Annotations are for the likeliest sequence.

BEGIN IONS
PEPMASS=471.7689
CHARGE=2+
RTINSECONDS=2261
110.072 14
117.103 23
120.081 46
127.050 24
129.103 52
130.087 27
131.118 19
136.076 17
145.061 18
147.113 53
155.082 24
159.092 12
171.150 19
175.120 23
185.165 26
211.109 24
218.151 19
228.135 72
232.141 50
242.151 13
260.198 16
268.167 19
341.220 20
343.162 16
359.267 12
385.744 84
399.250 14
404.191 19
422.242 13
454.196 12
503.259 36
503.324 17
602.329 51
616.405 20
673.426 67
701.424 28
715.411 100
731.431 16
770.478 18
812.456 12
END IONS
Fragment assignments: 147.11 y1, 218.15 y2, 503.32 y5, 616.41 y6, 673.43 y7, 770.48 y8, 385.74 y8++, 129.10 y1-H2O, 130.09 y1-NH3, 145.06 a2, 242.15 int(GLA), 268.17 int(PGL)
Assignment: GDPGLATIAK
Conf.: 0.99
Mods: none; Matched intensity: 35%; Bonds covered: 6 of 9; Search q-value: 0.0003; Taxon: Zalophus californianus; Neutral mass: 941.523 Da; Residues the ladder does not order: G1-D2, A6-I8

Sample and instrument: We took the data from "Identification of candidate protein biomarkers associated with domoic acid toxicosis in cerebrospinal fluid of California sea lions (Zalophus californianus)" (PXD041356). The specimen is from Zalophus californianus. Protease used: trypsin. The spectra were recorded on Orbitrap Fusion Lumos.